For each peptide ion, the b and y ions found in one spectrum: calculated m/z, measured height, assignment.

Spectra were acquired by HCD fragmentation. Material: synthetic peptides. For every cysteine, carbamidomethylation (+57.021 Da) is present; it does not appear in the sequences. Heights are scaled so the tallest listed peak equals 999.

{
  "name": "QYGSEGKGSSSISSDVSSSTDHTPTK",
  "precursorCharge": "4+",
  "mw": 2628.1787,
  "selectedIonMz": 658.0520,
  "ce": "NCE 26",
  "msms": [[147.113, 70, "y1"], [345.213, 80, "y3"], [446.261, 50, "y4"], [487.233, 140, "y9 2+"], [530.749, 180, "y10 2+"], [534.733, 40, "b11 2+"], [580.283, 140, "y11 2+"], [637.797, 170, "y12 2+"], [681.313, 280, "y13 2+"], [688.994, 110, "y21 3+"], [724.829, 999, "y14 2+"], [732.008, 60, "y22 3+"], [761.019, 60, "y23 3+"], [780.026, 340, "y24 3+"], [781.371, 150, "y15 2+"], [799.394, 110, "y7"], [824.887, 90, "y16 2+"], [868.403, 90, "y17 2+"], [886.427, 120, "y8"], [940.429, 120, "y19 2+"], [973.458, 120, "y9"], [1060.491, 190, "y10"]]
}

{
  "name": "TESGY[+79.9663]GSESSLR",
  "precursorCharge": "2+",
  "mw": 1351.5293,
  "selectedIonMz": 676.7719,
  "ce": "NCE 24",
  "msms": [[175.119, 50, "y1"], [231.098, 400, "b2"], [288.203, 30, "y2"], [318.130, 90, "b3"], [375.151, 30, "b4"], [375.235, 40, "y3"], [462.267, 100, "y4"], [518.211, 40, "y9 2+"], [561.727, 999, "y10 2+"], [591.310, 50, "y5"], [618.181, 90, "b5"], [626.248, 70, "y11 2+"], [678.342, 50, "y6"], [735.363, 290, "y7"], [978.393, 100, "y8"], [1035.414, 220, "y9"], [1122.446, 679, "y10"]]
}

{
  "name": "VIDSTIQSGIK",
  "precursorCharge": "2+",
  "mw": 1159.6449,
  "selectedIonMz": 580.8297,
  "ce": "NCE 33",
  "msms": [[147.113, 140, "y1"], [213.160, 180, "b2"], [260.197, 30, "y2"], [317.218, 70, "y3"], [328.187, 60, "b3"], [404.250, 160, "y4"], [532.309, 150, "y5"], [645.393, 150, "y6"], [746.441, 120, "y7"], [833.473, 240, "y8"], [948.500, 999, "y9"], [1061.584, 140, "y10"]]
}

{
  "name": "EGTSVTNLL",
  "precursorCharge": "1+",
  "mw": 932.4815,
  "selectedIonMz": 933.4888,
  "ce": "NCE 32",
  "msms": [[132.102, 83, "y1"], [187.071, 194, "b2"], [245.186, 805, "y2"], [288.119, 777, "b3"], [359.229, 111, "y3"], [375.151, 611, "b4"], [460.277, 444, "y4"], [474.219, 555, "b5"], [575.267, 666, "b6"], [689.310, 583, "b7"], [802.394, 999, "b8"]]
}